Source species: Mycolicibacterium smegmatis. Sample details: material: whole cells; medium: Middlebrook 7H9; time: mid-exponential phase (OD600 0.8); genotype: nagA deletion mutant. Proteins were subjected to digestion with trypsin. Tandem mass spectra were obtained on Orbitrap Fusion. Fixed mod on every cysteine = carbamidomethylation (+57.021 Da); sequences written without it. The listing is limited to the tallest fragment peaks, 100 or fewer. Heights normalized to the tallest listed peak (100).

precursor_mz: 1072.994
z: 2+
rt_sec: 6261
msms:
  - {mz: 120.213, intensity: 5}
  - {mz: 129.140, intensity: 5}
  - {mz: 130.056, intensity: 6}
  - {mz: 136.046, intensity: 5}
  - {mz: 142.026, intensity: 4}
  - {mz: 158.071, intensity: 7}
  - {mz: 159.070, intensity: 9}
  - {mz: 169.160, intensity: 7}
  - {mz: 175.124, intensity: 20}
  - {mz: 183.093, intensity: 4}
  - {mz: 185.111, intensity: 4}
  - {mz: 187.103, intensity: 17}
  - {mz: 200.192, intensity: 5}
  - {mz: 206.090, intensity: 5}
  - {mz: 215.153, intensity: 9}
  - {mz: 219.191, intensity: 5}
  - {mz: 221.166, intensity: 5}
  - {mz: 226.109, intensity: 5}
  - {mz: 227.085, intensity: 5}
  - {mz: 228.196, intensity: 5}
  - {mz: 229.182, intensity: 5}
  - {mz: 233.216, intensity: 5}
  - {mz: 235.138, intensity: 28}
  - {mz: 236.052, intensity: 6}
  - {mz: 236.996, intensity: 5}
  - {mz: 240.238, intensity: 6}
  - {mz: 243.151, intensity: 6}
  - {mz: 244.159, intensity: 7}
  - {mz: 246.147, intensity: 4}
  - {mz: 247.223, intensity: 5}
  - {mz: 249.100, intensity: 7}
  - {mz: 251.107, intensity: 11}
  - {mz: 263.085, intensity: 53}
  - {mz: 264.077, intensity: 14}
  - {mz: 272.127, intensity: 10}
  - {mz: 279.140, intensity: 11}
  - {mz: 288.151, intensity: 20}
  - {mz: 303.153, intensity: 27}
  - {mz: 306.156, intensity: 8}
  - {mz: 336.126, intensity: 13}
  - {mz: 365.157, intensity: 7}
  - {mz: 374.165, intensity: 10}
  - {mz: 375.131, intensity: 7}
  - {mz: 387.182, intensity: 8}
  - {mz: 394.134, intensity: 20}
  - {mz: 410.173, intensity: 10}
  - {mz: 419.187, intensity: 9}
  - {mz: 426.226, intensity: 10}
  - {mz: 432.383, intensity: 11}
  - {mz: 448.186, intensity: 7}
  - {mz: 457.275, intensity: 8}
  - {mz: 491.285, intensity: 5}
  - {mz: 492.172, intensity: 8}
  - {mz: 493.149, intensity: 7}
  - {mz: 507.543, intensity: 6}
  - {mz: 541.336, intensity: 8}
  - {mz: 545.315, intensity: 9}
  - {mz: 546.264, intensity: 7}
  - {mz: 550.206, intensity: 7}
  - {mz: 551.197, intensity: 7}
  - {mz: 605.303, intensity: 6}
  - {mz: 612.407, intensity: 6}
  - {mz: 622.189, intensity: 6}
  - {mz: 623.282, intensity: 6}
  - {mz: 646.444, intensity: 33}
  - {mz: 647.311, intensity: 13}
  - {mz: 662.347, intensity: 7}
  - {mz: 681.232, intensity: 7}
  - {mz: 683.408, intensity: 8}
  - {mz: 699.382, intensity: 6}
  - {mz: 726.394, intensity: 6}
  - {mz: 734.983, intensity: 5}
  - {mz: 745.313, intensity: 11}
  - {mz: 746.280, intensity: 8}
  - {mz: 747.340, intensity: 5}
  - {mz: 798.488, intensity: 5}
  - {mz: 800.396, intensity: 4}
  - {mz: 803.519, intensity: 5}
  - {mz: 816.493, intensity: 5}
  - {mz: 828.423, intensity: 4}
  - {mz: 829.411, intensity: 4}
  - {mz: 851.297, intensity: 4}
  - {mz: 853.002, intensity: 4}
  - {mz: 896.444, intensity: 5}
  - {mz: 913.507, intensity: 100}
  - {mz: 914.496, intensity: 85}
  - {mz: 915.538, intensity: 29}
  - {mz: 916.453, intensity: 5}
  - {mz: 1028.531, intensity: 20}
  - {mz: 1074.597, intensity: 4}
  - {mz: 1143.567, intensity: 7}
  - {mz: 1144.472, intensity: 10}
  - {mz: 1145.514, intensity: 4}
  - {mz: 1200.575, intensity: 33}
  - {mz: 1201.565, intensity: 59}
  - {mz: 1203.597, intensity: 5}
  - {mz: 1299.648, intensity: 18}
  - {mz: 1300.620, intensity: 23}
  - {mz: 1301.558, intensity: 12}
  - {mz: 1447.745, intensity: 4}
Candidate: MMMFGTFVGDDPAVTLEGAR
P(correct): 0.99
Modified residues: none; Molecular formula: C93H145N23O29S3; Monoisotopic mass: 2143.9741 Da; Intensity explained: 34%; Cleavages seen: 10 of 19; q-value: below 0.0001; Protein's organism: Mycolicibacterium smegmatis; Measured neutral mass: 2143.973 Da; Residues the ladder does not order: F4-F7, P12-T15, L16-G18
Ion assignments: [(175.12, "y1"), (246.15, "y2"), (263.09, "b2"), (272.13, "int(VGD)"), (394.13, "b3"), (419.19, "int(FVGD)"), (545.32, "y5"), (681.23, "b6-18"), (913.51, "y9"), (914.50, "y9 iso1"), (1028.53, "y10"), (1143.57, "y11"), (1200.58, "y12"), (1299.65, "y13")]